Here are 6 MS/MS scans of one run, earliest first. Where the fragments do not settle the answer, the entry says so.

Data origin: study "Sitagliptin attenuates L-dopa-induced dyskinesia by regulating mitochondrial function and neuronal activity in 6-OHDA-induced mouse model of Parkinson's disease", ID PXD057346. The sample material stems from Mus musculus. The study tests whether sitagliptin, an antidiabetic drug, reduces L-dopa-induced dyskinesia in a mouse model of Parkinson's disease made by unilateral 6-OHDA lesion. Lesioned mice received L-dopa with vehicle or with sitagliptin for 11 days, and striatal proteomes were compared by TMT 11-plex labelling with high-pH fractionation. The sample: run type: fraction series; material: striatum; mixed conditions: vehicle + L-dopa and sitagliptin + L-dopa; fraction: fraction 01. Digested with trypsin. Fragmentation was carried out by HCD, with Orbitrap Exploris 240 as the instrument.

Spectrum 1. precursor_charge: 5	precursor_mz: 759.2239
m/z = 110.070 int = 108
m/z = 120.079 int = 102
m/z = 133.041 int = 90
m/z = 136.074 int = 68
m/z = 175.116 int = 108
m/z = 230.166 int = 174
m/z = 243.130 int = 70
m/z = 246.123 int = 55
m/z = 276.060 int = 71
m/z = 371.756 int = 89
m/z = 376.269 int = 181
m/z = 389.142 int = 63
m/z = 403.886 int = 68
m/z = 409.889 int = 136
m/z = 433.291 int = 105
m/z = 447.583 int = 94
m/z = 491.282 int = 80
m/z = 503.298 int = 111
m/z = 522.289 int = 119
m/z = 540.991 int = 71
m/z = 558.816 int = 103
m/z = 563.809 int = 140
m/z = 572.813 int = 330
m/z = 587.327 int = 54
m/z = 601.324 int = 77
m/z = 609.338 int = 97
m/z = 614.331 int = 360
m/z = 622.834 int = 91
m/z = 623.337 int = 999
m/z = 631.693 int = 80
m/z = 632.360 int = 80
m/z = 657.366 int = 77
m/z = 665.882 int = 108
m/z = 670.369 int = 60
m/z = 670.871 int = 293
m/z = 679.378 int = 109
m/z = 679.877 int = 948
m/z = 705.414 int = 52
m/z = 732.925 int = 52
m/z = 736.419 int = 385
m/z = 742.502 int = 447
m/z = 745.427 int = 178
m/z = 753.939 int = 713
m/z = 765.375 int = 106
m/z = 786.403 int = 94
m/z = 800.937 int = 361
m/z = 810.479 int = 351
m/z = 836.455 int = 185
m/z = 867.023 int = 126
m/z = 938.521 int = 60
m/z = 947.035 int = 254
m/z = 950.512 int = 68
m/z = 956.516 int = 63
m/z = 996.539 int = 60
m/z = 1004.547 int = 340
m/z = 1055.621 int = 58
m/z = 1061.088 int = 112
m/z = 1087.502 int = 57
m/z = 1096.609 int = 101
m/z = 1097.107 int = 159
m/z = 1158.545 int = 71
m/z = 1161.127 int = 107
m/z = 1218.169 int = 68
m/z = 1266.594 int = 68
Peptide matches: {"(tmt)-K(tmt)DGSAS(-h2o)GTTLLEALDC(cam)ILPPTRPTDK(tmt)PLR": "35%", "(tmt)-K(tmt)DGS(-h2o)ASGTTLLEALDC(cam)ILPPTRPTDK(tmt)PLR": "35%", "(tmt)-K(tmt)D(-h2o)GSASGTTLLEALDC(cam)ILPPTRPTDK(tmt)PLR": "15%"}
The site of the modification is ambiguous.
What each peak is for the leading candidate:
m/z = 110.070 int = 108 annotation = unassigned
m/z = 120.079 int = 102 annotation = unassigned
m/z = 133.041 int = 90 annotation = imm(C(cam))
m/z = 136.074 int = 68 annotation = unassigned
m/z = 175.116 int = 108 annotation = y1
m/z = 230.166 int = 174 annotation = intact tag
m/z = 243.130 int = 70 annotation = internal LE
m/z = 246.123 int = 55 annotation = unassigned
m/z = 276.060 int = 71 annotation = internal DC(cam)
m/z = 371.756 int = 89 annotation = y4 2+
m/z = 376.269 int = 181 annotation = unassigned
m/z = 389.142 int = 63 annotation = internal LDC(cam)
m/z = 403.886 int = 68 annotation = unassigned
m/z = 409.889 int = 136 annotation = unassigned
m/z = 433.291 int = 105 annotation = unassigned
m/z = 447.583 int = 94 annotation = unassigned
m/z = 491.282 int = 80 annotation = unassigned
m/z = 503.298 int = 111 annotation = unassigned
m/z = 522.289 int = 119 annotation = b7 2+
m/z = 540.991 int = 71 annotation = unassigned
m/z = 558.816 int = 103 annotation = unassigned
m/z = 563.809 int = 140 annotation = b8-H2O 2+
m/z = 572.813 int = 330 annotation = b8 2+
m/z = 587.327 int = 54 annotation = unassigned
m/z = 601.324 int = 77 annotation = unassigned
m/z = 609.338 int = 97 annotation = unassigned
m/z = 614.331 int = 360 annotation = b9-H2O 2+
m/z = 622.834 int = 91 annotation = unassigned
m/z = 623.337 int = 999 annotation = b9 2+
m/z = 631.693 int = 80 annotation = y14 3+
m/z = 632.360 int = 80 annotation = unassigned
m/z = 657.366 int = 77 annotation = unassigned
m/z = 665.882 int = 108 annotation = unassigned
m/z = 670.369 int = 60 annotation = unassigned
m/z = 670.871 int = 293 annotation = b10-H2O 2+
m/z = 679.378 int = 109 annotation = unassigned
m/z = 679.877 int = 948 annotation = b10 2+
m/z = 705.414 int = 52 annotation = y10 2+
m/z = 732.925 int = 52 annotation = unassigned
m/z = 736.419 int = 385 annotation = b11 2+
m/z = 742.502 int = 447 annotation = y4
m/z = 745.427 int = 178 annotation = y11-NH3 2+
m/z = 753.939 int = 713 annotation = y11 2+
m/z = 765.375 int = 106 annotation = unassigned
m/z = 786.403 int = 94 annotation = unassigned
m/z = 800.937 int = 361 annotation = b12 2+
m/z = 810.479 int = 351 annotation = y12 2+
m/z = 836.455 int = 185 annotation = b13 2+
m/z = 867.023 int = 126 annotation = y13 2+
m/z = 938.521 int = 60 annotation = y14-NH3 2+
m/z = 947.035 int = 254 annotation = y14 2+
m/z = 950.512 int = 68 annotation = b15 2+
m/z = 956.516 int = 63 annotation = unassigned
m/z = 996.539 int = 60 annotation = unassigned
m/z = 1004.547 int = 340 annotation = y15 2+
m/z = 1055.621 int = 58 annotation = y7
m/z = 1061.088 int = 112 annotation = y16 2+
m/z = 1087.502 int = 57 annotation = unassigned
m/z = 1096.609 int = 101 annotation = y17 2+
m/z = 1097.107 int = 159 annotation = y17 2+ isotope
m/z = 1158.545 int = 71 annotation = unassigned
m/z = 1161.127 int = 107 annotation = y18 2+
m/z = 1218.169 int = 68 annotation = unassigned
m/z = 1266.594 int = 68 annotation = unassigned

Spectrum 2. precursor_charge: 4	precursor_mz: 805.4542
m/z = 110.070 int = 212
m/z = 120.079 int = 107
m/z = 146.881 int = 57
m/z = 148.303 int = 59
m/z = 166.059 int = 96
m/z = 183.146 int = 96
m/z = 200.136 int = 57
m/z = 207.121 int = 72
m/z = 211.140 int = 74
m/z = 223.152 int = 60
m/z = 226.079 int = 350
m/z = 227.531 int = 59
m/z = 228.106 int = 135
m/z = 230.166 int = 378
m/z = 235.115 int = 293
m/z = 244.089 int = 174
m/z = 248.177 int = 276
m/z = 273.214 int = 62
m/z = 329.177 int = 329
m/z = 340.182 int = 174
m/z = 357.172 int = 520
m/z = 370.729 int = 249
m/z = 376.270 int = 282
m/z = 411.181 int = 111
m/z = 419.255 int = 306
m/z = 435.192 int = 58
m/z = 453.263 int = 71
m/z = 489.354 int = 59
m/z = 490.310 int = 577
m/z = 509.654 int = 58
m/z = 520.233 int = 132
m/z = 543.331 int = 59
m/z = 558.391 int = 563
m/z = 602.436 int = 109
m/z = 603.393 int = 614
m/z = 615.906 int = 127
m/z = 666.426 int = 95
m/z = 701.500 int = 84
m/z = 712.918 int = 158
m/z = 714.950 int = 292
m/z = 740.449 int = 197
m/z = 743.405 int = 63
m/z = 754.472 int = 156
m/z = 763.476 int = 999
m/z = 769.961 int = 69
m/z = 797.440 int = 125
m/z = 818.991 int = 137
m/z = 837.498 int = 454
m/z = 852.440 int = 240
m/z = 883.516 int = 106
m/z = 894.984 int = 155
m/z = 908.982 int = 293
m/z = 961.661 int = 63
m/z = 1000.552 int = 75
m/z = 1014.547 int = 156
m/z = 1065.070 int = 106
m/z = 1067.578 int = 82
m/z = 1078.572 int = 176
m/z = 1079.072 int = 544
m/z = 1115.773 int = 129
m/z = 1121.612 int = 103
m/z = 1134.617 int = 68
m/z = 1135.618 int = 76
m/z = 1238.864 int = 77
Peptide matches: {"(tmt)-QGSFTIDK(tmt)PSSN(-nh3)IPIELIPHINK(tmt)": "25%", "(tmt)-Q(-nh3)GSFTIDK(tmt)PSSNIPIELIPHINK(tmt)": "10%"}
The site of the modification is ambiguous.
What each peak is for the leading candidate:
m/z = 110.070 int = 212 annotation = imm(H)
m/z = 120.079 int = 107 annotation = imm(F)
m/z = 146.881 int = 57 annotation = unassigned
m/z = 148.303 int = 59 annotation = unassigned
m/z = 166.059 int = 96 annotation = unassigned
m/z = 183.146 int = 96 annotation = unassigned
m/z = 200.136 int = 57 annotation = unassigned
m/z = 207.121 int = 72 annotation = unassigned
m/z = 211.140 int = 74 annotation = unassigned
m/z = 223.152 int = 60 annotation = unassigned
m/z = 226.079 int = 350 annotation = unassigned
m/z = 227.531 int = 59 annotation = unassigned
m/z = 228.106 int = 135 annotation = unassigned
m/z = 230.166 int = 378 annotation = intact tag
m/z = 235.115 int = 293 annotation = unassigned
m/z = 244.089 int = 174 annotation = unassigned
m/z = 248.177 int = 276 annotation = unassigned
m/z = 273.214 int = 62 annotation = unassigned
m/z = 329.177 int = 329 annotation = unassigned
m/z = 340.182 int = 174 annotation = internal PIE
m/z = 357.172 int = 520 annotation = unassigned
m/z = 370.729 int = 249 annotation = y4 2+
m/z = 376.270 int = 282 annotation = y1
m/z = 411.181 int = 111 annotation = unassigned
m/z = 419.255 int = 306 annotation = y5 2+
m/z = 435.192 int = 58 annotation = unassigned
m/z = 453.263 int = 71 annotation = internal IPIE
m/z = 489.354 int = 59 annotation = unassigned
m/z = 490.310 int = 577 annotation = y2
m/z = 509.654 int = 58 annotation = unassigned
m/z = 520.233 int = 132 annotation = unassigned
m/z = 543.331 int = 59 annotation = unassigned
m/z = 558.391 int = 563 annotation = unassigned
m/z = 602.436 int = 109 annotation = unassigned
m/z = 603.393 int = 614 annotation = y3
m/z = 615.906 int = 127 annotation = unassigned
m/z = 666.426 int = 95 annotation = unassigned
m/z = 701.500 int = 84 annotation = unassigned
m/z = 712.918 int = 158 annotation = unassigned
m/z = 714.950 int = 292 annotation = unassigned
m/z = 740.449 int = 197 annotation = y4
m/z = 743.405 int = 63 annotation = unassigned
m/z = 754.472 int = 156 annotation = unassigned
m/z = 763.476 int = 999 annotation = unassigned
m/z = 769.961 int = 69 annotation = unassigned
m/z = 797.440 int = 125 annotation = unassigned
m/z = 818.991 int = 137 annotation = unassigned
m/z = 837.498 int = 454 annotation = y5
m/z = 852.440 int = 240 annotation = b12 2+
m/z = 883.516 int = 106 annotation = unassigned
m/z = 894.984 int = 155 annotation = unassigned
m/z = 908.982 int = 293 annotation = b13 2+
m/z = 961.661 int = 63 annotation = unassigned
m/z = 1000.552 int = 75 annotation = unassigned
m/z = 1014.547 int = 156 annotation = unassigned
m/z = 1065.070 int = 106 annotation = unassigned
m/z = 1067.578 int = 82 annotation = unassigned
m/z = 1078.572 int = 176 annotation = b16 2+
m/z = 1079.072 int = 544 annotation = unassigned
m/z = 1115.773 int = 129 annotation = unassigned
m/z = 1121.612 int = 103 annotation = unassigned
m/z = 1134.617 int = 68 annotation = unassigned
m/z = 1135.618 int = 76 annotation = unassigned
m/z = 1238.864 int = 77 annotation = unassigned

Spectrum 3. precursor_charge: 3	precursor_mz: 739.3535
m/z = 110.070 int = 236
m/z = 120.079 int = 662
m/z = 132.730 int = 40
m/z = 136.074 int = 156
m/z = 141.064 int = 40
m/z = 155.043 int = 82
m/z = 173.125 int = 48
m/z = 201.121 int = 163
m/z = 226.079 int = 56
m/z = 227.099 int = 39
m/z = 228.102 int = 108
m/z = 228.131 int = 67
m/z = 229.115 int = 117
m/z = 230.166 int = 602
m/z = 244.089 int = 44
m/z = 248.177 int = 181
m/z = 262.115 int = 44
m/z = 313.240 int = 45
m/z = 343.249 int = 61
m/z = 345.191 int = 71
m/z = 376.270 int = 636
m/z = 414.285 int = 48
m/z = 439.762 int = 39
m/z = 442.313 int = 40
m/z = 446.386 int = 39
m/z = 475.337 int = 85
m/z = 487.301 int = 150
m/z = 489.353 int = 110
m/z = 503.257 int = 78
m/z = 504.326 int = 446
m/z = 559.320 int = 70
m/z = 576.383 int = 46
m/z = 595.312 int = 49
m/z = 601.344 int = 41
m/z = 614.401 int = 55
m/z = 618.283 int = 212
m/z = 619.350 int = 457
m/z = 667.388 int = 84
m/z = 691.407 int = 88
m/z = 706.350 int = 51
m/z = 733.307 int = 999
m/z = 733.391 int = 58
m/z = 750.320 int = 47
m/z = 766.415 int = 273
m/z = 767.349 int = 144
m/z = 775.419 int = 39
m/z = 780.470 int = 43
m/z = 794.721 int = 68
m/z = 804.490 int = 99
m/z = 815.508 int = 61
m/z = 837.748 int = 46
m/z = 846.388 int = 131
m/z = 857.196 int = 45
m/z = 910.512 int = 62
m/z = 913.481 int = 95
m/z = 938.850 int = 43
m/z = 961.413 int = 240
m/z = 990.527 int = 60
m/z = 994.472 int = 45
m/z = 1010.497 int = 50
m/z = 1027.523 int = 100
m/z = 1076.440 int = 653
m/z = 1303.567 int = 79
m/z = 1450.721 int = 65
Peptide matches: {"(tmt)-DASDDLDDLNFFN(deam)QK(tmt)": "99%"}
What each peak is:
m/z = 110.070 int = 236 annotation = unassigned
m/z = 120.079 int = 662 annotation = imm(F)
m/z = 132.730 int = 40 annotation = unassigned
m/z = 136.074 int = 156 annotation = unassigned
m/z = 141.064 int = 40 annotation = unassigned
m/z = 155.043 int = 82 annotation = unassigned
m/z = 173.125 int = 48 annotation = unassigned
m/z = 201.121 int = 163 annotation = internal DL-CO
m/z = 226.079 int = 56 annotation = unassigned
m/z = 227.099 int = 39 annotation = unassigned
m/z = 228.102 int = 108 annotation = unassigned
m/z = 228.131 int = 67 annotation = internal LN
m/z = 229.115 int = 117 annotation = internal DL
m/z = 230.166 int = 602 annotation = intact tag
m/z = 244.089 int = 44 annotation = internal N(deam)Q
m/z = 248.177 int = 181 annotation = unassigned
m/z = 262.115 int = 44 annotation = internal NF
m/z = 313.240 int = 45 annotation = unassigned
m/z = 343.249 int = 61 annotation = unassigned
m/z = 345.191 int = 71 annotation = b1
m/z = 376.270 int = 636 annotation = y1
m/z = 414.285 int = 48 annotation = unassigned
m/z = 439.762 int = 39 annotation = unassigned
m/z = 442.313 int = 40 annotation = unassigned
m/z = 446.386 int = 39 annotation = unassigned
m/z = 475.337 int = 85 annotation = unassigned
m/z = 487.301 int = 150 annotation = y2-NH3
m/z = 489.353 int = 110 annotation = unassigned
m/z = 503.257 int = 78 annotation = b3
m/z = 504.326 int = 446 annotation = y2
m/z = 559.320 int = 70 annotation = unassigned
m/z = 576.383 int = 46 annotation = unassigned
m/z = 595.312 int = 49 annotation = unassigned
m/z = 601.344 int = 41 annotation = y3-H2O
m/z = 614.401 int = 55 annotation = unassigned
m/z = 618.283 int = 212 annotation = b4
m/z = 619.350 int = 457 annotation = y3
m/z = 667.388 int = 84 annotation = unassigned
m/z = 691.407 int = 88 annotation = unassigned
m/z = 706.350 int = 51 annotation = unassigned
m/z = 733.307 int = 999 annotation = b5
m/z = 733.391 int = 58 annotation = unassigned
m/z = 750.320 int = 47 annotation = unassigned
m/z = 766.415 int = 273 annotation = y4
m/z = 767.349 int = 144 annotation = unassigned
m/z = 775.419 int = 39 annotation = unassigned
m/z = 780.470 int = 43 annotation = unassigned
m/z = 794.721 int = 68 annotation = unassigned
m/z = 804.490 int = 99 annotation = unassigned
m/z = 815.508 int = 61 annotation = unassigned
m/z = 837.748 int = 46 annotation = unassigned
m/z = 846.388 int = 131 annotation = b6
m/z = 857.196 int = 45 annotation = unassigned
m/z = 910.512 int = 62 annotation = unassigned
m/z = 913.481 int = 95 annotation = y5
m/z = 938.850 int = 43 annotation = unassigned
m/z = 961.413 int = 240 annotation = b7
m/z = 990.527 int = 60 annotation = unassigned
m/z = 994.472 int = 45 annotation = unassigned
m/z = 1010.497 int = 50 annotation = y6-NH3
m/z = 1027.523 int = 100 annotation = y6
m/z = 1076.440 int = 653 annotation = b8
m/z = 1303.567 int = 79 annotation = b10
m/z = 1450.721 int = 65 annotation = unassigned

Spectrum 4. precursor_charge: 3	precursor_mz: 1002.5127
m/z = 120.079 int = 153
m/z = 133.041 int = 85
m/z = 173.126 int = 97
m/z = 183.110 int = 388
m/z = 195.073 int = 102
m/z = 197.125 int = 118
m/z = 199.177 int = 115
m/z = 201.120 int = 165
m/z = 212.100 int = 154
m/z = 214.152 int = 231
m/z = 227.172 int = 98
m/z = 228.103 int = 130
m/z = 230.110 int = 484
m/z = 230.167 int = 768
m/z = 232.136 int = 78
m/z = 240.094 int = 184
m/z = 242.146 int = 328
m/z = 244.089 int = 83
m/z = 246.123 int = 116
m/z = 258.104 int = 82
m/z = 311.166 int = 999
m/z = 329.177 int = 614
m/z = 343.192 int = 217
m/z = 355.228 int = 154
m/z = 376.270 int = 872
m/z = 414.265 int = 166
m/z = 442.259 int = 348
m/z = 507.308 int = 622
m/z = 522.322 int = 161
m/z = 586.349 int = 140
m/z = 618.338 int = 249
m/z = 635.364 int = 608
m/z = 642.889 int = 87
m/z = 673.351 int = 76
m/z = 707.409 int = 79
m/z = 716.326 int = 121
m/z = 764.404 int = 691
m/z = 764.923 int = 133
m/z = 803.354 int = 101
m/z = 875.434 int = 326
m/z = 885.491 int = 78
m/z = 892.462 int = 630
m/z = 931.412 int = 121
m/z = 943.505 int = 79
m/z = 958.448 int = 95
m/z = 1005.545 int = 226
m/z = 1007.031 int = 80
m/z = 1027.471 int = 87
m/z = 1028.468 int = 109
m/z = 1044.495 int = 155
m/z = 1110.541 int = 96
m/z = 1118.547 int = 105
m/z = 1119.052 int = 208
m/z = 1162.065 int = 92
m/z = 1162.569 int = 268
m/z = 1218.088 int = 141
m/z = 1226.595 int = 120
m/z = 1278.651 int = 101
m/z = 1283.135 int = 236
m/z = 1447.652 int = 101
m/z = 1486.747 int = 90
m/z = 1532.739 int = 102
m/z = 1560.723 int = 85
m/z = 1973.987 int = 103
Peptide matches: {"VTQILQSPAFREDLEC(cam)LIQEQMK(tmt)": "99%"}
What each peak is:
m/z = 120.079 int = 153 annotation = imm(F)
m/z = 133.041 int = 85 annotation = imm(C(cam))
m/z = 173.126 int = 97 annotation = a2
m/z = 183.110 int = 388 annotation = b2-H2O
m/z = 195.073 int = 102 annotation = unassigned
m/z = 197.125 int = 118 annotation = unassigned
m/z = 199.177 int = 115 annotation = internal IL-CO
m/z = 201.120 int = 165 annotation = b2
m/z = 212.100 int = 154 annotation = internal TQ-H2O
m/z = 214.152 int = 231 annotation = internal QI-CO
m/z = 227.172 int = 98 annotation = internal IL
m/z = 228.103 int = 130 annotation = unassigned
m/z = 230.110 int = 484 annotation = internal TQ
m/z = 230.167 int = 768 annotation = intact tag
m/z = 232.136 int = 78 annotation = unassigned
m/z = 240.094 int = 184 annotation = internal QE-H2O
m/z = 242.146 int = 328 annotation = internal QI
m/z = 244.089 int = 83 annotation = unassigned
m/z = 246.123 int = 116 annotation = unassigned
m/z = 258.104 int = 82 annotation = internal QE
m/z = 311.166 int = 999 annotation = b3-H2O
m/z = 329.177 int = 614 annotation = b3
m/z = 343.192 int = 217 annotation = internal TQI
m/z = 355.228 int = 154 annotation = internal QIL
m/z = 376.270 int = 872 annotation = y1
m/z = 414.265 int = 166 annotation = a4
m/z = 442.259 int = 348 annotation = b4
m/z = 507.308 int = 622 annotation = y2
m/z = 522.322 int = 161 annotation = unassigned
m/z = 586.349 int = 140 annotation = unassigned
m/z = 618.338 int = 249 annotation = y3-NH3
m/z = 635.364 int = 608 annotation = y3
m/z = 642.889 int = 87 annotation = unassigned
m/z = 673.351 int = 76 annotation = unassigned
m/z = 707.409 int = 79 annotation = unassigned
m/z = 716.326 int = 121 annotation = internal PAFRED
m/z = 764.404 int = 691 annotation = y4
m/z = 764.923 int = 133 annotation = unassigned
m/z = 803.354 int = 101 annotation = unassigned
m/z = 875.434 int = 326 annotation = y5-NH3
m/z = 885.491 int = 78 annotation = unassigned
m/z = 892.462 int = 630 annotation = y5
m/z = 931.412 int = 121 annotation = unassigned
m/z = 943.505 int = 79 annotation = unassigned
m/z = 958.448 int = 95 annotation = unassigned
m/z = 1005.545 int = 226 annotation = y6
m/z = 1007.031 int = 80 annotation = unassigned
m/z = 1027.471 int = 87 annotation = unassigned
m/z = 1028.468 int = 109 annotation = unassigned
m/z = 1044.495 int = 155 annotation = unassigned
m/z = 1110.541 int = 96 annotation = unassigned
m/z = 1118.547 int = 105 annotation = y16 2+
m/z = 1119.052 int = 208 annotation = y16 2+ isotope
m/z = 1162.065 int = 92 annotation = y17 2+
m/z = 1162.569 int = 268 annotation = unassigned
m/z = 1218.088 int = 141 annotation = unassigned
m/z = 1226.595 int = 120 annotation = unassigned
m/z = 1278.651 int = 101 annotation = y8
m/z = 1283.135 int = 236 annotation = unassigned
m/z = 1447.652 int = 101 annotation = unassigned
m/z = 1486.747 int = 90 annotation = unassigned
m/z = 1532.739 int = 102 annotation = unassigned
m/z = 1560.723 int = 85 annotation = unassigned
m/z = 1973.987 int = 103 annotation = unassigned

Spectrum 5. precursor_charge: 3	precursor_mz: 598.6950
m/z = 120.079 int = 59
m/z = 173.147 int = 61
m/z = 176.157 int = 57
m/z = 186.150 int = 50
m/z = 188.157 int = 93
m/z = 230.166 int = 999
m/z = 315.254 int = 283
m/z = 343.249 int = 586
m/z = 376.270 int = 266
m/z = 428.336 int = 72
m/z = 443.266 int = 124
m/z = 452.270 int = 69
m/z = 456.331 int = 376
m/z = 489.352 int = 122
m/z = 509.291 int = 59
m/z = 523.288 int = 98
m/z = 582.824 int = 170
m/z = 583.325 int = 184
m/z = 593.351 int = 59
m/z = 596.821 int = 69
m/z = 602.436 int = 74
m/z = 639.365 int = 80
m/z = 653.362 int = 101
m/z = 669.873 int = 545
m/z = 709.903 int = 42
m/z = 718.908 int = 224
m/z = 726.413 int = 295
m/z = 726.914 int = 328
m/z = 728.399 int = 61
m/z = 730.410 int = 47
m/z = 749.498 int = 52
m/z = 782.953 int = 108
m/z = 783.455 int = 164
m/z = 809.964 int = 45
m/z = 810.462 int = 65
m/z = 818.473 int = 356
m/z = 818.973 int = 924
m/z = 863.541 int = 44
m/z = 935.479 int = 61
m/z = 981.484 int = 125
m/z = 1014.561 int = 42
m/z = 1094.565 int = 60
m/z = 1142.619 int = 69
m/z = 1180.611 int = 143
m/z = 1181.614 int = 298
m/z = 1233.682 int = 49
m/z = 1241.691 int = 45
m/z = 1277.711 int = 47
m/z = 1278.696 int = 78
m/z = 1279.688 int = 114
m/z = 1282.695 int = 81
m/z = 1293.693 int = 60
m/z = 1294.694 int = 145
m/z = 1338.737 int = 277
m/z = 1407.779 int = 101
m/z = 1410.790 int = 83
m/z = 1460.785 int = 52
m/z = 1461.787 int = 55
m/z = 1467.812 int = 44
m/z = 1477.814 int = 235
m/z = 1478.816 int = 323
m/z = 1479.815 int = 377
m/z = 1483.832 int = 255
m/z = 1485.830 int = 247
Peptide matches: {"(tmt)-LLPVQENFLLK(tmt) plus a sodium ion in place of a proton (+21.982 Da), site not determined": "90%"}
What each peak is:
m/z = 120.079 int = 59 annotation = imm(F)
m/z = 173.147 int = 61 annotation = unassigned
m/z = 176.157 int = 57 annotation = unassigned
m/z = 186.150 int = 50 annotation = unassigned
m/z = 188.157 int = 93 annotation = unassigned
m/z = 230.166 int = 999 annotation = intact tag
m/z = 315.254 int = 283 annotation = a1
m/z = 343.249 int = 586 annotation = b1
m/z = 376.270 int = 266 annotation = y1
m/z = 428.336 int = 72 annotation = a2
m/z = 443.266 int = 124 annotation = unassigned
m/z = 452.270 int = 69 annotation = unassigned
m/z = 456.331 int = 376 annotation = b2
m/z = 489.352 int = 122 annotation = y2
m/z = 509.291 int = 59 annotation = unassigned
m/z = 523.288 int = 98 annotation = unassigned
m/z = 582.824 int = 170 annotation = unassigned
m/z = 583.325 int = 184 annotation = unassigned
m/z = 593.351 int = 59 annotation = unassigned
m/z = 596.821 int = 69 annotation = unassigned
m/z = 602.436 int = 74 annotation = y3
m/z = 639.365 int = 80 annotation = unassigned
m/z = 653.362 int = 101 annotation = unassigned
m/z = 669.873 int = 545 annotation = y9 2+
m/z = 709.903 int = 42 annotation = unassigned
m/z = 718.908 int = 224 annotation = unassigned
m/z = 726.413 int = 295 annotation = y10 2+
m/z = 726.914 int = 328 annotation = y10 2+ isotope
m/z = 728.399 int = 61 annotation = unassigned
m/z = 730.410 int = 47 annotation = unassigned
m/z = 749.498 int = 52 annotation = y4
m/z = 782.953 int = 108 annotation = unassigned
m/z = 783.455 int = 164 annotation = unassigned
m/z = 809.964 int = 45 annotation = unassigned
m/z = 810.462 int = 65 annotation = unassigned
m/z = 818.473 int = 356 annotation = unassigned
m/z = 818.973 int = 924 annotation = unassigned
m/z = 863.541 int = 44 annotation = y5
m/z = 935.479 int = 61 annotation = unassigned
m/z = 981.484 int = 125 annotation = unassigned
m/z = 1014.561 int = 42 annotation = y6
m/z = 1094.565 int = 60 annotation = unassigned
m/z = 1142.619 int = 69 annotation = y7
m/z = 1180.611 int = 143 annotation = unassigned
m/z = 1181.614 int = 298 annotation = unassigned
m/z = 1233.682 int = 49 annotation = unassigned
m/z = 1241.691 int = 45 annotation = y8
m/z = 1277.711 int = 47 annotation = unassigned
m/z = 1278.696 int = 78 annotation = unassigned
m/z = 1279.688 int = 114 annotation = unassigned
m/z = 1282.695 int = 81 annotation = unassigned
m/z = 1293.693 int = 60 annotation = unassigned
m/z = 1294.694 int = 145 annotation = unassigned
m/z = 1338.737 int = 277 annotation = y9
m/z = 1407.779 int = 101 annotation = unassigned
m/z = 1410.790 int = 83 annotation = unassigned
m/z = 1460.785 int = 52 annotation = unassigned
m/z = 1461.787 int = 55 annotation = unassigned
m/z = 1467.812 int = 44 annotation = unassigned
m/z = 1477.814 int = 235 annotation = unassigned
m/z = 1478.816 int = 323 annotation = unassigned
m/z = 1479.815 int = 377 annotation = unassigned
m/z = 1483.832 int = 255 annotation = unassigned
m/z = 1485.830 int = 247 annotation = unassigned

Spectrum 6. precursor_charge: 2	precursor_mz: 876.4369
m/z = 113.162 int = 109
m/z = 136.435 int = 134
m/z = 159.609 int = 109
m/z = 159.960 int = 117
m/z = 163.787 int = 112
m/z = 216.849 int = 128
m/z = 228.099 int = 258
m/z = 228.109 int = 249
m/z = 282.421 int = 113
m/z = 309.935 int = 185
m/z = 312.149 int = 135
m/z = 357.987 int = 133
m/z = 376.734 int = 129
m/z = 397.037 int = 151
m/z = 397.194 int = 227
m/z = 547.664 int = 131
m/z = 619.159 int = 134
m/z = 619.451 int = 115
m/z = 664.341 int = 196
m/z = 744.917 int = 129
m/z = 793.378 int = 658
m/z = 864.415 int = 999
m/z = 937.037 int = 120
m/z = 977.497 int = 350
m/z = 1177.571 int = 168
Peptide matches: {"(tmt)-TAFDEAIAELDTLN": "90%"}
What each peak is:
m/z = 113.162 int = 109 annotation = unassigned
m/z = 136.435 int = 134 annotation = unassigned
m/z = 159.609 int = 109 annotation = unassigned
m/z = 159.960 int = 117 annotation = unassigned
m/z = 163.787 int = 112 annotation = unassigned
m/z = 216.849 int = 128 annotation = unassigned
m/z = 228.099 int = 258 annotation = unassigned
m/z = 228.109 int = 249 annotation = unassigned
m/z = 282.421 int = 113 annotation = unassigned
m/z = 309.935 int = 185 annotation = unassigned
m/z = 312.149 int = 135 annotation = unassigned
m/z = 357.987 int = 133 annotation = unassigned
m/z = 376.734 int = 129 annotation = unassigned
m/z = 397.037 int = 151 annotation = unassigned
m/z = 397.194 int = 227 annotation = unassigned
m/z = 547.664 int = 131 annotation = unassigned
m/z = 619.159 int = 134 annotation = unassigned
m/z = 619.451 int = 115 annotation = unassigned
m/z = 664.341 int = 196 annotation = b4
m/z = 744.917 int = 129 annotation = unassigned
m/z = 793.378 int = 658 annotation = b5
m/z = 864.415 int = 999 annotation = b6
m/z = 937.037 int = 120 annotation = unassigned
m/z = 977.497 int = 350 annotation = b7
m/z = 1177.571 int = 168 annotation = b9